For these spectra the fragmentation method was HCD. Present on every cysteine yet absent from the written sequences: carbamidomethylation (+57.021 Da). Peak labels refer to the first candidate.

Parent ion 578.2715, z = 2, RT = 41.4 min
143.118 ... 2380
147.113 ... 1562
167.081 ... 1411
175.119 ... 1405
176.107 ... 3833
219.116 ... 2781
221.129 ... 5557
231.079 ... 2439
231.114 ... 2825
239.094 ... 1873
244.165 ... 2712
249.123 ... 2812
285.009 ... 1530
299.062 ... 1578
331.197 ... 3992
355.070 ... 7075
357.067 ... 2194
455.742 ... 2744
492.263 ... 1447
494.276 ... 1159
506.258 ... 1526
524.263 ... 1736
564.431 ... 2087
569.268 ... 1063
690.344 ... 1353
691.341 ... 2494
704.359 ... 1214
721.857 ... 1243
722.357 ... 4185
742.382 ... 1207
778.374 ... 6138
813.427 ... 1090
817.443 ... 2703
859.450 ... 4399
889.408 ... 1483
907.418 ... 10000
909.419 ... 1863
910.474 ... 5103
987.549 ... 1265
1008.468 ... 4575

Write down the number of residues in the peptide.
The peptide is 10 residues long.

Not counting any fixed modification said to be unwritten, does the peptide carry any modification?
Negative.

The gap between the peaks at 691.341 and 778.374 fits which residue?
Between the peaks lies a gap of 87.033, matching serine (S), for which the residue mass is 87.032.

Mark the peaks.
m/z 147.11: y1
m/z 221.13: a2
m/z 231.11: b2-H2O
m/z 244.17: y2
m/z 249.12: b2
m/z 331.20: y3
m/z 569.27: precursor-H2O^2+
m/z 691.34: y6
m/z 778.37: y7
m/z 889.41: y8-H2O
m/z 907.42: y8
m/z 1008.47: y9

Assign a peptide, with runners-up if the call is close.
FTESCSISPK, 99%

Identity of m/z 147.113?
The ion at m/z 147.113 is y1, corresponding to the last residue (K), charge 1+.